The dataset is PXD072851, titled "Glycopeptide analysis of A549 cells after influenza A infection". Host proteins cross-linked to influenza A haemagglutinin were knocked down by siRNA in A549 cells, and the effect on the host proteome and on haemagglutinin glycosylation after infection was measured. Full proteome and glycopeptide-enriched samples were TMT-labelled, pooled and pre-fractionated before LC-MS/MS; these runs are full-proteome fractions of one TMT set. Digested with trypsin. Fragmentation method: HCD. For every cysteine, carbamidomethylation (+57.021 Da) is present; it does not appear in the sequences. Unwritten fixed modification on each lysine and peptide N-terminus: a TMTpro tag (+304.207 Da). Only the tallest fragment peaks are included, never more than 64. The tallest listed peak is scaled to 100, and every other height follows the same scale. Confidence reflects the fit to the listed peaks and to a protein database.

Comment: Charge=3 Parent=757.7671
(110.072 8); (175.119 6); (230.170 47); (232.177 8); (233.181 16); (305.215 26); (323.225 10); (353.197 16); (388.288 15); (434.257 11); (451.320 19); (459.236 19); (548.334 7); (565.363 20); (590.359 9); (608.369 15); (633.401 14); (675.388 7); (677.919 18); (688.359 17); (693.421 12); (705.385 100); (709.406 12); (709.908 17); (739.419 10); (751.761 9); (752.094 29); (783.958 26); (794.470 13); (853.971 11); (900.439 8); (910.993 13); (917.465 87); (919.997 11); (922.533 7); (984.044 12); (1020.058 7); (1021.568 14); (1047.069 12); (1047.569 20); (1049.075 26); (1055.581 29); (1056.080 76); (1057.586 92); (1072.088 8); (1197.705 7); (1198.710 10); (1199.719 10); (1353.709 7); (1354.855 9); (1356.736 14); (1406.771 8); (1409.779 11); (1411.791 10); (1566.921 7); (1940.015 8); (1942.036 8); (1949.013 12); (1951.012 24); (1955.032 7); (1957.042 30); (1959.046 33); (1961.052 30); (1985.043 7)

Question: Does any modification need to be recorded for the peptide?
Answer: No reportable modification.

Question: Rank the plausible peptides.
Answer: ERDPDKQTQNK
Reliability: 99%
Other candidates: none found

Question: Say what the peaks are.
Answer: 305.215 whole tag, 353.197 b3^2, 434.257 b1, 451.320 y1, 459.236 b5^2, 548.334 y2-NH3, 565.363 y2, 590.359 b2, 675.388 b6^2, 677.919 y6^2, 688.359 b3-NH3, 693.421 y3, 705.385 b3, 739.419 b7^2, 751.761 p-H2O^3, 752.094 p-NH3^3, 783.958 y8^2, 794.470 y4, 853.971 b9^2, 900.439 b5-NH3, 910.993 b10^2, 917.465 b5, 922.533 y5, 1566.921 y8

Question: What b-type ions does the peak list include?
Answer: b1, b2, b3, b5, b6, b7, b9 and b10.